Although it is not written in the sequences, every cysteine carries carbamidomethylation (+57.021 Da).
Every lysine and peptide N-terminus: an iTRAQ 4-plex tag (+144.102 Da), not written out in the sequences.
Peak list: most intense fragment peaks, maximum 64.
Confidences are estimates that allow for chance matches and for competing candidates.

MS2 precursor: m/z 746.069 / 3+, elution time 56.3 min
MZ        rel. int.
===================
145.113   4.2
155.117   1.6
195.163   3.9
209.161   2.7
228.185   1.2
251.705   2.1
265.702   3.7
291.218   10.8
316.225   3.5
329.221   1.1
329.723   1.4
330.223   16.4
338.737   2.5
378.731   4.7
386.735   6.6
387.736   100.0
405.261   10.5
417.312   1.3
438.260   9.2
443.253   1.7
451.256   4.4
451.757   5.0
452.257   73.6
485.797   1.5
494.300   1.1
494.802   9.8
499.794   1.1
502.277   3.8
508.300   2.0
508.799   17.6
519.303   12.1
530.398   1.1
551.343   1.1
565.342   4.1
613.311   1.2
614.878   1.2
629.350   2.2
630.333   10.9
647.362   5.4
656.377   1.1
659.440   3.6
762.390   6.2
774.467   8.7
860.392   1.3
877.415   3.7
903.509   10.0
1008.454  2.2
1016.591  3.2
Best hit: KLEDEILVMDDQNNK
ID confidence: 99%
Mods: only the fixed ones | Bond coverage: 14 of 14 | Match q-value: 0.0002 | Species: Homo sapiens | Order not fixed by the main ion series: none
Annotated peaks:
  209.16 b1^2
  265.70 b2^2
  291.22 y1
  330.22 b3^2
  378.73 b4-H2O^2
  387.74 b4^2
  405.26 y2
  417.31 b1
  443.25 b5-H2O^2
  452.26 b5^2
  499.79 b6-H2O^2
  502.28 y3-NH3
  508.80 b6^2
  519.30 y3
  530.40 b2
  565.34 b7^2
  614.88 b8^2
  629.35 y4-H2O
  630.33 y4-NH3
  647.36 y4
  659.44 b3
  762.39 y5
  774.47 b4
  860.39 y6-NH3
  877.42 y6
  903.51 b5
  1008.45 y7
  1016.59 b6

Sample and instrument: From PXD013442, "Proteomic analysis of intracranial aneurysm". Organism: Homo sapiens. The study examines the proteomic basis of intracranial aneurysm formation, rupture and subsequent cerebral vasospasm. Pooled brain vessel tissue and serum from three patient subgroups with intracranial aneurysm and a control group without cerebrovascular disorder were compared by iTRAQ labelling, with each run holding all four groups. Experimental condition: material: brain vessel tissue; groups in itraq mix: control and three intracranial aneurysm subgroups (pooled). Digestion: trypsin. Which instrument and fragmentation? LTQ Orbitrap and HCD.